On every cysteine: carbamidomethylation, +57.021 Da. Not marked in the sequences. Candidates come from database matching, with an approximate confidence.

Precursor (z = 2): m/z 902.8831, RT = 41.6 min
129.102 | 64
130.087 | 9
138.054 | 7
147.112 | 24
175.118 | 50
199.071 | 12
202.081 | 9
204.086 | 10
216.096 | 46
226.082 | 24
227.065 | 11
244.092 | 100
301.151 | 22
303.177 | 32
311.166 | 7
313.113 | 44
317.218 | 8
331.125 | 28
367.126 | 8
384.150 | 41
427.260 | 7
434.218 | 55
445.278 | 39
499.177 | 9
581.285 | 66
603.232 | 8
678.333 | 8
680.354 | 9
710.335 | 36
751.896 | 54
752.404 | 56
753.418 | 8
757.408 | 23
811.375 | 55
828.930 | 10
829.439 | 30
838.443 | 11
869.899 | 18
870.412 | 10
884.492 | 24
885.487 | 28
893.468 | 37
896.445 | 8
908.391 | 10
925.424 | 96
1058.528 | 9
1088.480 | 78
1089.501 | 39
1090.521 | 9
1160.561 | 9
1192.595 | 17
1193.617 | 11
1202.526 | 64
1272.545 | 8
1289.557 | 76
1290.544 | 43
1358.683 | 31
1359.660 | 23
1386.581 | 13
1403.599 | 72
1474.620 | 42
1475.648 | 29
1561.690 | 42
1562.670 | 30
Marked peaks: {"175.118": "y1 +R", "303.177": "y2 +Q", "434.218": "y3 +M", "581.285": "y4 +F", "710.335": "y5 +E", "811.375": "y6 +T", "925.424": "y7 +N", "1088.480": "y8 +Y", "1202.526": "y9 +N", "1289.557": "y10 +S", "1403.599": "y11 +N", "244.092": "b2 +NE", "331.125": "b3 +S", "603.232": "b6 +ANS", "908.391": "y7-NH3", "1386.581": "y11-NH3", "226.082": "b2-H2O", "227.065": "b2-NH3", "313.113": "b3-H2O", "384.150": "b4-H2O", "499.177": "b5-NH3", "216.096": "a2", "202.081": "internal NS"}
Candidate: NESANSNYNTEFMQR
Estimated confidence: 99%
Mods: none | Share of listed intensity explained: 53% | Organism: Nasonia vitripennis

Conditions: The sample was sourced from Nasonia vitripennis. Proteins were proteolysed with trypsin. MS/MS acquired on Q Exactive HF.